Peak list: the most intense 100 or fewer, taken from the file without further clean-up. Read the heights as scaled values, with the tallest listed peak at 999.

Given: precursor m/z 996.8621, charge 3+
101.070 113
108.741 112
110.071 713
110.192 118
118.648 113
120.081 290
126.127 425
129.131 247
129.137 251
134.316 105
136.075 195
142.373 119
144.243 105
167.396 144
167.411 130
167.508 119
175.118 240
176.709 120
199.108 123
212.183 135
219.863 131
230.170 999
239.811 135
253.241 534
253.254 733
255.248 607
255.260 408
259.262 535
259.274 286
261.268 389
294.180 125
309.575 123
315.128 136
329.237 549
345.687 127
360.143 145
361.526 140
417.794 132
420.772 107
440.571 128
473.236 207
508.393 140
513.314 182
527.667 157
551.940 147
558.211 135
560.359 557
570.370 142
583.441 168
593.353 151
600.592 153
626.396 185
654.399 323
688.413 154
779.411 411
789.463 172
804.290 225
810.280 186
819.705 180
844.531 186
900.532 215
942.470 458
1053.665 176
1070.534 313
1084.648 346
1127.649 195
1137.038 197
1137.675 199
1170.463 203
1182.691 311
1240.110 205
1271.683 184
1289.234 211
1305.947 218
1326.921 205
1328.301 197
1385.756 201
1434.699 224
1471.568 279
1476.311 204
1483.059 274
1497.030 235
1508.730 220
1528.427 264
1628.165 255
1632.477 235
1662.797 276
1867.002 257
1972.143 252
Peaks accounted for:
Imm-Q 101.070
Imm-F 120.081
reporter 126.127
reporter 129.131
reporter 129.137
Imm-Y 136.075
cleaved tag 230.170
y3 560.359
b3 593.353
y5 688.413
b5 779.411
y6 789.463
b6 942.470
b7 1070.534
Proposed sequence: [+229.1629]-SYIEGYQASQADAVVFAGLTGAPSK[+229.1629]
P(correct): 90%
Other possibilities: -
Chemical formula: C129[13C]8H212N30[15N]2O42; Error: -0.0 ppm; Bond coverage: 7 of 24; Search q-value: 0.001; Taxon: Mytilus galloprovincialis; Precursor neutral mass: 2987.564 Da; Order not fixed by the main ion series: S1-I3, E4-G5, A8-L19, G21-A22, P23-K25
Another precursor seems to contribute: [+229.1629]-VPVEFVVQHNENANPPTLFLPLQR (3+), giving y1 175.118, y4 513.314, y5 626.396, b4 654.399, b6 900.532, y9 1084.648

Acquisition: organism=Mytilus galloprovincialis. Experimental condition: material: oocytes; multiplexed conditions: seawater control, DMSO 1.5 M, ethylene glycol 1.5 M, each cryoprotectant with flash freezing or monitored slow freezing; fraction: 7. The proteins underwent trypsin digestion. The measurements were made on LTQ Orbitrap Elite.